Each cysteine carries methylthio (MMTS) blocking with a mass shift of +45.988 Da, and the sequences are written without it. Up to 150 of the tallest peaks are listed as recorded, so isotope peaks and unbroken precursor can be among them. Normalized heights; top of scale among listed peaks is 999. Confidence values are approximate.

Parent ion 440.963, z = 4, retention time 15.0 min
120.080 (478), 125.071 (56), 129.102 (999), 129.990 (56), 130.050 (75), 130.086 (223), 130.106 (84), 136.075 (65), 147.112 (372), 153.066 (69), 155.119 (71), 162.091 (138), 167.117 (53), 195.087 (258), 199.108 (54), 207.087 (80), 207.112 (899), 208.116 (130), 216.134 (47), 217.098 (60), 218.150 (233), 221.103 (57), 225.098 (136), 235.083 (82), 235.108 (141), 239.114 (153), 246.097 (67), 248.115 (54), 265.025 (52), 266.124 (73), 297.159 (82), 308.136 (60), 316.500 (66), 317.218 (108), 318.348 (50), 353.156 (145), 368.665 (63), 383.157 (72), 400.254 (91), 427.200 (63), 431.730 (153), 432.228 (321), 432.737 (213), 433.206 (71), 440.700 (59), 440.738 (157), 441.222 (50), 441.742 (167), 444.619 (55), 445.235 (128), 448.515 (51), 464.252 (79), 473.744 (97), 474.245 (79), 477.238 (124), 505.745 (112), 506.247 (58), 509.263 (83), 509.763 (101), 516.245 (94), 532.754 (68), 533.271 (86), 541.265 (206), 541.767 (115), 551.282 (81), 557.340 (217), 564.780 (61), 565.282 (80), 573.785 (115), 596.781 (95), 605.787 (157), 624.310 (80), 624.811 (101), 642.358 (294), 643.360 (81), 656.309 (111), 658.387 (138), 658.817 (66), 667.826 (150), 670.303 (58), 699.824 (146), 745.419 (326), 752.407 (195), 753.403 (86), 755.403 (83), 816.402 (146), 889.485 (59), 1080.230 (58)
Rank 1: KSFSTEAGHSQHM[Oxidation]VAK (high)
Mods: oxidation on M13; Molecular formula: C74H117N23O25S; Theoretical neutral mass: 1759.8312 Da; Backbone bonds with an ion: 12 of 15; Observed mass: 1759.823 Da
Peaks accounted for: 147.112 -> y1 | 218.150 -> y2 | 317.218 -> y3 | 464.252 -> y4 | 816.402 -> y7 | 477.238 -> y8^2 | 505.745 -> y9^2 | 541.265 -> y10^2 | 605.787 -> y11^2 | 656.309 -> y12^2 | 699.824 -> y13^2 | 216.134 -> b2 | 551.282 -> b5 | 433.206 -> b12^3 | 129.102 -> y1-18 | 130.086 -> y1-17 | 400.254 -> y4-64 | 752.407 -> y7-64 | 445.235 -> y8-64^2 | 473.744 -> y9-64^2 | 509.263 -> y10-64^2 | 532.754 -> y10-17^2 | 573.785 -> y11-64^2 | 596.781 -> y11-18^2 | 624.310 -> y12-64^2 | 667.826 -> y13-64^2 | 199.108 -> b2-17 | 432.228 -> b4-18 | 533.271 -> b5-18 | 266.124 -> int AGH | 353.156 -> int HSQ | 120.080 -> imm. F | 474.245 -> y9-64^2 M+1 | 506.247 -> y9^2 M+1 | 509.763 -> y10-64^2 M+1 | 541.767 -> y10^2 M+1 | 624.811 -> y12-64^2 M+1

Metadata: The sample under study is from Marchantia polymorpha. The sample was digested using trypsin. Spectra from Orbitrap Exploris 480, fragmentation method HCD.